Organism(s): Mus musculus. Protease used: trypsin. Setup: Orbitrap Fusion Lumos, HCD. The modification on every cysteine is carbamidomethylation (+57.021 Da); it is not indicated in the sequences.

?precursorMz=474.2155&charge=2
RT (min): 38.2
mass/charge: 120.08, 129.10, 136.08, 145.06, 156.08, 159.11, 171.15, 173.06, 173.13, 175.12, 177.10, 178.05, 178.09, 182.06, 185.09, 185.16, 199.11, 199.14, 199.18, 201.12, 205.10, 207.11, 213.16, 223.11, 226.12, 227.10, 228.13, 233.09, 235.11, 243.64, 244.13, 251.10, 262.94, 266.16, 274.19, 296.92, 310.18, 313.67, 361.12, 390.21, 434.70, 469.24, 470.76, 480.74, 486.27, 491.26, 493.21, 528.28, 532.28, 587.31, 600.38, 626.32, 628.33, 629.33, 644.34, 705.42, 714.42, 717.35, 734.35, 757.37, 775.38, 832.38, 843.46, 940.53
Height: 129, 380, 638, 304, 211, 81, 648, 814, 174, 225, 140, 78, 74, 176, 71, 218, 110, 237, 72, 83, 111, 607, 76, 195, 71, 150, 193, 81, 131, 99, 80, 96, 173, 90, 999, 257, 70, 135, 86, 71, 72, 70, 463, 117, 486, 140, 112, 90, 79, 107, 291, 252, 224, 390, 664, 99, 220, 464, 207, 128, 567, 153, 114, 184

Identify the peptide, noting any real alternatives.
(+43.01)-EMGTPDVR
How sure: highly likely, 90%

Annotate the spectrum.
175.12 → y1
274.19 → y2
486.27 → y4
243.64 → y4^2
587.31 → y5
644.34 → y6
775.38 → y7
173.06 → b1
361.12 → b3
469.24 → y4-NH3
626.32 → y6-H2O
313.67 → y6-H2O^2
757.37 → y7-H2O
145.06 → a1

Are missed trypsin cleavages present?
Count: 0.

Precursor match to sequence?
m/z calculated: 474.2162. Resulting error: -1.5 ppm.

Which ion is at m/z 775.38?
m/z 775.38 is y7: the last 7 residues (MGTPDVR), charge 1+.

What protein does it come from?
Large ribosomal subunit protein eL31 (Rpl31, P62900), residues 56 to 63.